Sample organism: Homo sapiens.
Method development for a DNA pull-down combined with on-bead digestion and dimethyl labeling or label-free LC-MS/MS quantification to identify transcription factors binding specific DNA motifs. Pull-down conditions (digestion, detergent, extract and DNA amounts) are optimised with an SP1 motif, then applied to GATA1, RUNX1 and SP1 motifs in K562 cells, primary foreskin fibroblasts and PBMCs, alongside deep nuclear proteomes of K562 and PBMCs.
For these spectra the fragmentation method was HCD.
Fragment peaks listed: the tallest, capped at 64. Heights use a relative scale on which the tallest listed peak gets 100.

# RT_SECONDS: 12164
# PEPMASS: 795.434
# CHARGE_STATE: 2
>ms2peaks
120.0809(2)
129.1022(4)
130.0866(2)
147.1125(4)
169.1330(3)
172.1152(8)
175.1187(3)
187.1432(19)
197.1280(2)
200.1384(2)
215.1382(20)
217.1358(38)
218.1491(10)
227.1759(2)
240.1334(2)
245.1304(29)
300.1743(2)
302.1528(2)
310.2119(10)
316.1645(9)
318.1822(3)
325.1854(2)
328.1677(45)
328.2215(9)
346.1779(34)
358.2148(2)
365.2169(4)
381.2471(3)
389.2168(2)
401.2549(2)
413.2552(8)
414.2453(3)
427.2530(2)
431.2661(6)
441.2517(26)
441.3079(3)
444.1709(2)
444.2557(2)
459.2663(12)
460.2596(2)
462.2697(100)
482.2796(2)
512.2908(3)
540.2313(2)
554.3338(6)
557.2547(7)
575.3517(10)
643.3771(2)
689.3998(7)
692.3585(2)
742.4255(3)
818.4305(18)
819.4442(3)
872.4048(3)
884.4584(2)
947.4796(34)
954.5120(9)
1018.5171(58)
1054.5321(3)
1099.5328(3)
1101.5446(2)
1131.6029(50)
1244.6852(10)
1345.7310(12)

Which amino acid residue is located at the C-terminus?
Lysine (K).

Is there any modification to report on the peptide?
No, none.

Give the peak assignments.
y1 = 147.1125 | y2 = 218.1491 | y3 = 365.2169 | y4 = 462.2697 | y5 = 575.3517 | y6 = 689.3998 | y7 = 818.4305 | y8 = 947.4796 | y9 = 1018.5171 | y10 = 1131.6029 | y11 = 1244.6852 | y12 = 1345.7310 | b2 = 245.1304 | b3 = 346.1779 | b4 = 459.2663 | b6 = 643.3771 | y1-H2O = 129.1022 | y1-NH3 = 130.0866 | y2-H2O = 200.1384 | y4-H2O = 444.2557 | b3-H2O = 328.1677 | b4-H2O = 441.2517 | b5-H2O = 554.3338 | a2 = 217.1358 | a3 = 318.1822 | a4 = 431.2661 | internal-LT-CO = 187.1432 | internal-LT-H2O = 197.1280 | internal-LT = 215.1382 | internal-IL = 227.1759 | internal-LTI-H2O = 310.2119 | internal-PFA = 316.1645 | internal-NLP = 325.1854 | internal-LTI = 328.2215 | internal-ILAE = 427.2530 | internal-LTIL = 441.3079 | internal-AEEN = 444.1709 | imm. F = 120.0809

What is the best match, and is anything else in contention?
MLTILAEENLPFAK - 0.99

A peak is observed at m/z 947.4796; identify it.
Peak at m/z 947.4796, assigned y8: the last 8 residues (EENLPFAK), charge 1+.